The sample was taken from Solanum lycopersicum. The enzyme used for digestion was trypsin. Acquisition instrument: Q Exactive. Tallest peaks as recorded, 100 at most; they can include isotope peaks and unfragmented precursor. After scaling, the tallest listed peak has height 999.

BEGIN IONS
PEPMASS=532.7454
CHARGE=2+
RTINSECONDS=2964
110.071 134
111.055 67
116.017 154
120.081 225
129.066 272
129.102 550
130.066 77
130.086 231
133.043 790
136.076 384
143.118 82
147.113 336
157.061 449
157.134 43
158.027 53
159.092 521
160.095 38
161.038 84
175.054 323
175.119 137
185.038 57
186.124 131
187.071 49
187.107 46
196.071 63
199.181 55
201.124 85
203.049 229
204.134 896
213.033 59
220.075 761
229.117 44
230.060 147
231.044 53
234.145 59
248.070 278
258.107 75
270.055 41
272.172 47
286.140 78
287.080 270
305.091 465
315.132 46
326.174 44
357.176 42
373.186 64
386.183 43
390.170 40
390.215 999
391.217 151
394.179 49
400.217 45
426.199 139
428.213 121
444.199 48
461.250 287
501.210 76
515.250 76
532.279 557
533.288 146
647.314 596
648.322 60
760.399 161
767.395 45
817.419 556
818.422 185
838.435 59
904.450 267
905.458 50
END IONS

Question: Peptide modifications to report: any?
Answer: Yes, this peptide carries carbamidomethylation on C1.

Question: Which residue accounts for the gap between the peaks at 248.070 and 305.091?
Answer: Observed 57.021, residue mass 57.021, matched to glycine (G).

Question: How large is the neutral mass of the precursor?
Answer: 1063.476 Da [(m/z − 1.00728) × 2].

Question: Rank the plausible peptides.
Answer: C(cam)SGLDAAWGK, probability 99%

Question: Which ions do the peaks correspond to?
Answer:
147.113  y1
204.134  y2
390.215  y3
461.250  y4
647.314  y6
760.399  y7
817.419  y8
904.450  y9
248.070  b2
305.091  b3
129.102  y1-H2O
130.086  y1-NH3
186.124  y2-H2O
187.107  y2-NH3
373.186  y3-NH3
230.060  b2-H2O
287.080  b3-H2O
133.043  a1
220.075  a2
187.071  int. DA
201.124  int. LD-CO
229.117  int. LD
258.107  int. DAA
286.140  int. GLD
357.176  int. GLDA
386.183  int. AAWG
159.092  Imm-W
160.095  Imm-W isotope
391.217  y3 isotope
648.322  y6 isotope
818.422  y8 isotope
905.458  y9 isotope

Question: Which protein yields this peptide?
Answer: Succinate dehydrogenase subunit 5, mitochondrial (A0A3Q7GAH8), residues 213 to 222.

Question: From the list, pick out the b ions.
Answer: b2 and b3.

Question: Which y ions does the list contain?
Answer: y1, y2, y3, y4, y6, y7, y8 and y9.